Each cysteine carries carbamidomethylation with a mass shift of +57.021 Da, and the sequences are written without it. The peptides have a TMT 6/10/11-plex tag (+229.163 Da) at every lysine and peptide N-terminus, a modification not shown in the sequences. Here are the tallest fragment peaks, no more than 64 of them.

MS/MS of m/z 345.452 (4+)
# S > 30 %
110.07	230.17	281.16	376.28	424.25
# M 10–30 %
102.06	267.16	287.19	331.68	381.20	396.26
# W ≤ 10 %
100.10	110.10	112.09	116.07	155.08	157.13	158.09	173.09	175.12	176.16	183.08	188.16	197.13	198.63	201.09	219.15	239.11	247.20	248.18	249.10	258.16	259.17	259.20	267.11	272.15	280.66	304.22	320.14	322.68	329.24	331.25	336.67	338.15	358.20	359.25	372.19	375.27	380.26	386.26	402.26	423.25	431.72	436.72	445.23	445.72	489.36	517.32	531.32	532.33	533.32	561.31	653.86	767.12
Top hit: GHHEAEIK [weak]; else GHHEAELK [weak]
Mass alone cannot separate the I and L versions.
Neutral mass: 1377.779 Da
Assignments under the best match:
| m/z | ion |
|---|---|
| 102.06 | immonium E |
| 110.07 | immonium H |
| 173.09 | int EA-CO |
| 183.08 | int EA-H2O |
| 201.09 | int EA |
| 230.17 | intact tag |
| 239.11 | int HE-CO |
| 249.10 | int HE-H2O |
| 259.20 | a1+ |
| 267.11 | int HE |
| 272.15 | b3-H2O++ |
| 281.16 | b3++ |
| 287.19 | b1+ |
| 320.14 | int HEA-H2O |
| 336.67 | b4-H2O++ |
| 338.15 | int HEA |
| 359.25 | y1-NH3+ |
| 372.19 | b5-H2O++ |
| 376.28 | y1+ |
| 381.20 | b5++ |
| 396.26 | a2+ |
| 424.25 | b2+ |
| 436.72 | b6-H2O++ |
| 445.72 | b6++ |
| 489.36 | y2+ |
| 533.32 | a3+ |
| 561.31 | b3+ |

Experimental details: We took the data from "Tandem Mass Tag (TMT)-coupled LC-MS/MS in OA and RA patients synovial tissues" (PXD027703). Sample: Homo sapiens. Experimental condition: run type: fraction series; material: synovial tissue; mixed groups: rheumatoid arthritis pools and osteoarthritis pools; extract: high pH reversed-phase peptide fraction. Protease used: trypsin. Instrument: Q Exactive; fragmentation: HCD.